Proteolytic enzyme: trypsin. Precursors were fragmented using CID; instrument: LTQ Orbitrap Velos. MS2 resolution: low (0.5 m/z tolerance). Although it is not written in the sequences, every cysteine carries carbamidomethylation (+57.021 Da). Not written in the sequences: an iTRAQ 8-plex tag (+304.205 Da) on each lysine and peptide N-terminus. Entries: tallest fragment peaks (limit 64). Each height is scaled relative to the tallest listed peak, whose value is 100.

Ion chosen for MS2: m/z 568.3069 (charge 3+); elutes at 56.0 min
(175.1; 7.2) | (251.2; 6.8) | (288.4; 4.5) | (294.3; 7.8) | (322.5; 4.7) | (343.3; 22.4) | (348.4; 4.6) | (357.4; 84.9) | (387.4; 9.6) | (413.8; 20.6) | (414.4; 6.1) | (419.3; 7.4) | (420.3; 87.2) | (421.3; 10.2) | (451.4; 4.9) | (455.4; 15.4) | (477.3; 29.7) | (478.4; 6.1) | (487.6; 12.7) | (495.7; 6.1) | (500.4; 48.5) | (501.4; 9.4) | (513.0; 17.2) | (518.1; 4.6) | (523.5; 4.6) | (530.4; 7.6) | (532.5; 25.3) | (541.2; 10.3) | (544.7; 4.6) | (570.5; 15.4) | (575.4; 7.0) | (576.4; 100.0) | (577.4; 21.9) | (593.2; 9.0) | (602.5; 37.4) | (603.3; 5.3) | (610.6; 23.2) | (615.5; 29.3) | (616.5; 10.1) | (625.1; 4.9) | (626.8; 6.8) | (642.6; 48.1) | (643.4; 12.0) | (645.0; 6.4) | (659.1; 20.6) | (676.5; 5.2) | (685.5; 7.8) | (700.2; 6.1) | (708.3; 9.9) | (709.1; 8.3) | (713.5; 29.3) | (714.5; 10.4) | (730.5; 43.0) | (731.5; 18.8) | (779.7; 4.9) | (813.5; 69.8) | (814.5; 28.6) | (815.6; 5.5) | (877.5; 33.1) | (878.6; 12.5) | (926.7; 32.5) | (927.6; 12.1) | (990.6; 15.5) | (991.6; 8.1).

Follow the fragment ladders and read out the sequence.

The precursor's neutral mass is 1701.899 Da, given m/z 568.3069 and charge 3+.

We read the y series from the C-terminus, starting from water plus a proton (19.018):
y1 175.1: +156.1 = R
y2 288.4: +113.3 = L/I
y3 387.4: +99.0 = V
y4 500.4: +113.0 = L/I
y5 615.5: +115.1 = D
y6 730.5: +115.0 = D
y7 877.5: +147.0 = possibly F, or M(+15.99)
y8 990.6: +113.1 = L/I
What remains between the final y ion and the whole peptide (MH+)? 712.3 = a gap, not read here

In the b series, reading runs from the N-terminus and begins at a proton (1.007):
b1 420.3: +419.3 = D with the terminal +304.21
b2 477.3: +57.0 = G
b3 576.4: +99.1 = V
b4 713.5: +137.1 = H

These steps get as far as DGVHL[147.0]DDLVLR, leaving the gaps open. L is written for L/I.

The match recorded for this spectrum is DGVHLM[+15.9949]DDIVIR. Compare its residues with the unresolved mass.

147.0: M[+15.9949], 147.035 by calculation
Peptide mass: 1701.903 Da (calculated).

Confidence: 99%
Marked peaks: 175.1 (y1 +R), 288.4 (y2 +I), 387.4 (y3 +V), 500.4 (y4 +I), 615.5 (y5 +D), 730.5 (y6 +D), 877.5 (y7 +M[+15.9949]), 990.6 (y8 +L), 495.7 (y8^2+), 642.6 (y11^2+ +GVH), 420.3 (b1 +D), 477.3 (b2 +G), 576.4 (b3 +V), 713.5 (b4 +H), 357.4 (b4^2+), 413.8 (b5^2+ +L), 487.6 (b6^2+ +M[+15.9949]), 544.7 (b7^2+ +D), 602.5 (b8^2+ +D), 659.1 (b9^2+ +I), 708.3 (b10^2+ +V), 421.3 (b1 isotope), 501.4 (y4 isotope), 577.4 (b3 isotope), 616.5 (y5 isotope), 714.5 (b4 isotope), 731.5 (y6 isotope), 878.6 (y7 isotope), 991.6 (y8 isotope)